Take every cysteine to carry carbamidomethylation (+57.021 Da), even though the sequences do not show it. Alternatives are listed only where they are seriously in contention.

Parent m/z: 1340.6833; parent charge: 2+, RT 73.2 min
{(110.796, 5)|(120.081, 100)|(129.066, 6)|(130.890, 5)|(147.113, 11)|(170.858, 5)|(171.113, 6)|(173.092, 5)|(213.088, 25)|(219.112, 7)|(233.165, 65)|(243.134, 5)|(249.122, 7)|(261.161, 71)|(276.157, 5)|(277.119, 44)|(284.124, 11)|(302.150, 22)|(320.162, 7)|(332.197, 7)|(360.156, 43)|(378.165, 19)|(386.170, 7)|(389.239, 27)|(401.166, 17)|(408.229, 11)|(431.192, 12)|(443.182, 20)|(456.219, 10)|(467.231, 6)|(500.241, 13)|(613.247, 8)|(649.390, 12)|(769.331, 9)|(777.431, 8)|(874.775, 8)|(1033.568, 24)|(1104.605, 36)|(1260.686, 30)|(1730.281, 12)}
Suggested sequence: FIFETAPDPTSDVGVAGAQQFILEK - highly likely
Monoisotopic mass: 2679.3432 Da | Precursor error: +3.3 ppm | Share of listed intensity explained: 78% | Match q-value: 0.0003 | Protein match: DUF3798 domain-containing protein (FUT82_04205, A0A0B7GZD5) | Measured neutral mass: 2679.352 Da | Order not fixed by the main ion series: F1-I2, E4-V13, G14-V15, G17-Q20, F21-I22
Ion assignments:
mz,ion
147.113,y1+
276.157,y2+
389.239,y3+
649.390,y5+
1033.568,y9+
1104.605,y10+
1260.686,y12+
261.161,b2+
408.229,b3+
233.165,a2+
129.066,AG internal
171.113,VA internal
173.092,TA internal
213.088,PD internal
243.134,LE internal
249.122,FE-CO internal
277.119,FE internal
284.124,APD internal
360.156,FET-H2O internal
378.165,FET internal
401.166,DPTS internal
613.247,PDPTSD internal
120.081,imm. F

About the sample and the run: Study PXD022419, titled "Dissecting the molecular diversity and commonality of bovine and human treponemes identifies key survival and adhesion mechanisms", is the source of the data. Conditions of this sample: material: cell pellet. Digestion was done with trypsin. Instrument = Q Exactive.